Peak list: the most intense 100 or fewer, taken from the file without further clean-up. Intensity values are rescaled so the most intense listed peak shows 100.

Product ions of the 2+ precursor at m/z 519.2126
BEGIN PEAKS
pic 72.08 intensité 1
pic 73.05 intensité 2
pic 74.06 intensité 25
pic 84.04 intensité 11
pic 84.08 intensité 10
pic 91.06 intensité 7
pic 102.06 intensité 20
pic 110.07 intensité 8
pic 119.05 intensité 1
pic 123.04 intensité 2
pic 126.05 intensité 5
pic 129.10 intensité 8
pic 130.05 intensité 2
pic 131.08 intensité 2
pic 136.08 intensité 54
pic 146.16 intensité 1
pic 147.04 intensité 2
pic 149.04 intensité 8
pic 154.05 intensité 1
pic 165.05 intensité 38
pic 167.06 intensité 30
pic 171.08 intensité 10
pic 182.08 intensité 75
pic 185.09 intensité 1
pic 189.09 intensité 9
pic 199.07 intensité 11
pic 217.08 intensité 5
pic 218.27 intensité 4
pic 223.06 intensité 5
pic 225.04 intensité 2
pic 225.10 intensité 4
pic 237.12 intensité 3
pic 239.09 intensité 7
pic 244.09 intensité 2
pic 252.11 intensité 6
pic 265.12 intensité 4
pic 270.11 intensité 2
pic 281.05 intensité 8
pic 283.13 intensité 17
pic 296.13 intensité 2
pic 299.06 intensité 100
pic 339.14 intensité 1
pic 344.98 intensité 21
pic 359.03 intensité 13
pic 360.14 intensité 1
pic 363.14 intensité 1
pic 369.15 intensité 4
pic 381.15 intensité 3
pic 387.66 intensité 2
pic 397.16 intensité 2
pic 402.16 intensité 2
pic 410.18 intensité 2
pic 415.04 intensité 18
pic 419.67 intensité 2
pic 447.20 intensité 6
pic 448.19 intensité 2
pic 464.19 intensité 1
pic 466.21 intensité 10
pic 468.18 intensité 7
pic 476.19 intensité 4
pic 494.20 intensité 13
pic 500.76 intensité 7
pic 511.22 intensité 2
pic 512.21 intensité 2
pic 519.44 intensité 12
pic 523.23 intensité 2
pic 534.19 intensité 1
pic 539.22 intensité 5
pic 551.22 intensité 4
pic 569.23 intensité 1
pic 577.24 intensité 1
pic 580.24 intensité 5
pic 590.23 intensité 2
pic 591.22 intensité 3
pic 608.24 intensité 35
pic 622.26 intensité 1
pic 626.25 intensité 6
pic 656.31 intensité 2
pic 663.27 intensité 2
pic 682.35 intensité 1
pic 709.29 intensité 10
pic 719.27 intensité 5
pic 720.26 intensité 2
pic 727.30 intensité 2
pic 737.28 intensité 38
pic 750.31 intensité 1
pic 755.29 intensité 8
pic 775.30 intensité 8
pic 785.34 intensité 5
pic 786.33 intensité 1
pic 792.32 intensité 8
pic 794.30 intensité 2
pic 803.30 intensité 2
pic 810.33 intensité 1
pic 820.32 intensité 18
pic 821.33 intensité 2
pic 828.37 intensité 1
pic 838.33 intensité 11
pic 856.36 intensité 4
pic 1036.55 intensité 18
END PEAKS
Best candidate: ESASHNETY
Assignment confidence: near certain, 99%
Monoisotopic mass: 1036.4098 Da; Share of listed intensity explained: 44%; Backbone bonds with an ion: 7 of 8; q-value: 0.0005; Protein: Aurora kinase B (AURKB, Q96GD4); Residues: 274-282
Explained peaks: imm T = 74.06 | imm E-H2O = 84.04 | a_1 = 102.06 | imm H = 110.07 | imm Y = 136.08 | y_1 = 182.08 | a_2 = 189.09 | b_2-H2O = 199.07 | b_2 = 217.08 | y_2-H2O = 265.12 | b_3-H2O = 270.11 | y_2 = 283.13 | internal-ASH = 296.13 | internal-SHN = 339.14 | internal-HNE-H2O = 363.14 | b_7-H2O^2 = 369.15 | internal-HNE = 381.15 | internal-ASHN = 410.18 | b_8-H2O^2 = 419.67 | internal-SHNE = 468.18 | b_5-H2O = 494.20 | b_5 = 512.21 | b_6-H2O = 608.24 | b_6 = 626.25 | y_5 = 663.27 | a_7 = 727.30 | b_7-H2O = 737.28 | y_6 = 750.31 | b_7 = 755.29 | b_8-H2O = 838.33

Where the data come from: Sample: Homo sapiens. Keep in mind that nobody digested this sample with a protease before measuring it. Instrument | orbitrap.